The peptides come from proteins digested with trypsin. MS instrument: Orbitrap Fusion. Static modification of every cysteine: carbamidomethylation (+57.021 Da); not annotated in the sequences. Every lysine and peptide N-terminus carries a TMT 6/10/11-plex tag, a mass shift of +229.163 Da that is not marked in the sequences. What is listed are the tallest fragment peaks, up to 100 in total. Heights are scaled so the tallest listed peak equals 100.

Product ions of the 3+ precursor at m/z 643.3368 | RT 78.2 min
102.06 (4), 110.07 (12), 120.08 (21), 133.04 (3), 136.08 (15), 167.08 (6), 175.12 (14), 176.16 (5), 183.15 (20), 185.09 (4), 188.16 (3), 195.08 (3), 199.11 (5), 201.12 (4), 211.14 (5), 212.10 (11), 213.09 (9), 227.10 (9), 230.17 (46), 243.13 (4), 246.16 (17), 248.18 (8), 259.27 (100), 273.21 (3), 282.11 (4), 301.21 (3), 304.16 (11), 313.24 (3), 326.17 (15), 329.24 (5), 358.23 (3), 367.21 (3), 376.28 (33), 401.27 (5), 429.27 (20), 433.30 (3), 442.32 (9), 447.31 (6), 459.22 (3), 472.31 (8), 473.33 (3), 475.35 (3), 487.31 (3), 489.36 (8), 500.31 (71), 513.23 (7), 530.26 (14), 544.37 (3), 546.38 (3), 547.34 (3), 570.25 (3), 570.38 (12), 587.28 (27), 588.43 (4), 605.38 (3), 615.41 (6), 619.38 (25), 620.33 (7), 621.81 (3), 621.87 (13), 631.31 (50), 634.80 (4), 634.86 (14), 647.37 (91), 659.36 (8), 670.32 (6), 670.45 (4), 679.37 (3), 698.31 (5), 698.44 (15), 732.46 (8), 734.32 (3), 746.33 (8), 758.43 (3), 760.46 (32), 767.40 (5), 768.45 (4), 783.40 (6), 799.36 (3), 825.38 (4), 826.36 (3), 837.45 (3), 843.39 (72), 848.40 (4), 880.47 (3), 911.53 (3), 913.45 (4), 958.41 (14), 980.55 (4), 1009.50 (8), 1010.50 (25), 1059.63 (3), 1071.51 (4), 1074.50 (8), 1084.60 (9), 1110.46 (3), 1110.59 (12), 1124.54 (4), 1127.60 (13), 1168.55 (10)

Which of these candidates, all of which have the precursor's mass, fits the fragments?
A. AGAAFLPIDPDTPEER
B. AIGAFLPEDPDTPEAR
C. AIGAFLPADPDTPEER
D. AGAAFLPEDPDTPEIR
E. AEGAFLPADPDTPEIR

Chosen: A (AGAAFLPIDPDTPEER). Matching the b and y ions to the spectrum gives 15 for A, 3 for B, 8 for C, 9 for D and 2 for E.

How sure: almost certain, 99%
Identified fragments: {"647.37": "b5", "843.39": "y7", "500.31": "b4", "631.31": "y5", "230.17": "intact tag", "760.46": "b6", "619.38": "a5", "120.08": "Imm-F", "429.27": "b3", "326.17": "int. PID", "175.12": "y1", "958.41": "y8", "530.26": "y4", "304.16": "y2", "1168.55": "y10", "746.33": "y6", "732.46": "a6", "472.31": "a4", "513.23": "y4-NH3", "401.27": "a3", "1071.51": "y9", "102.06": "Imm-E", "825.38": "y7-H2O", "301.21": "b1", "358.23": "b2", "826.36": "y7-NH3", "273.21": "a1"}